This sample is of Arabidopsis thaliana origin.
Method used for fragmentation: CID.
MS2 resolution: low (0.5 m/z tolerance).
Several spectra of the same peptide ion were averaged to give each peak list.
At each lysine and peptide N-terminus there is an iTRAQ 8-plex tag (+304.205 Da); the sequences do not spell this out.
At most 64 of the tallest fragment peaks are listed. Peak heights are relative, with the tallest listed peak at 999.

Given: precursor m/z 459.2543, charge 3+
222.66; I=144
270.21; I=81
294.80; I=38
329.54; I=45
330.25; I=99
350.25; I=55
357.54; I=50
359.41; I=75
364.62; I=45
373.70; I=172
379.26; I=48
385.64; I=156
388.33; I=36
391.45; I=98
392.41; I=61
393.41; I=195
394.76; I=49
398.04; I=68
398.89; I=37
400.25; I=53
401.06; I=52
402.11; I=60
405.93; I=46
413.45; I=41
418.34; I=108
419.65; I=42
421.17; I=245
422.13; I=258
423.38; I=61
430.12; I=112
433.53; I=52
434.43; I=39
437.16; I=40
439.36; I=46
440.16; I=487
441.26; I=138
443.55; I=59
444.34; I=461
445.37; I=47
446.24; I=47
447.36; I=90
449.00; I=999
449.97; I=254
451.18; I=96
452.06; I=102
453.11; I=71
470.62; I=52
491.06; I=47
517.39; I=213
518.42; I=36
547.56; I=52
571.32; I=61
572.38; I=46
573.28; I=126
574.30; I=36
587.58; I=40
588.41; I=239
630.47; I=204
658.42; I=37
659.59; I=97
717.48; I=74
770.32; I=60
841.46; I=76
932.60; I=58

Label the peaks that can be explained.
y4 444.34 | y4 2+ 222.66 | y5 573.28 | y7 717.48 | y8 2+ 394.76 | y9 2+ 430.12 | b1 418.34 | b2 517.39 | b3 588.41 | b4 659.59 | b5 2+ 373.70 | b7 932.60 | y9-H2O 841.46 | b6-H2O 2+ 393.41 | y3-NH3 or b4 2+ 330.25 | y4 13C 445.37 | b2 13C 518.42 | y5 13C 574.30

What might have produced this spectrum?
LVAASGEPGDR (very high, 99%)

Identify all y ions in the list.
y4, y5, y7, y8 and y9.

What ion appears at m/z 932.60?
Ion b7 is the peak at m/z 932.60: the first 7 residues (LVAASGE), charge 1+.

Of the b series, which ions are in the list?
b1, b2, b3, b4, b5 and b7.

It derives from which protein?
Proteasome subunit beta type-2-A (PBD1, O23714), residues 43 to 53; the same sequence is also encoded elsewhere (other genes: 1).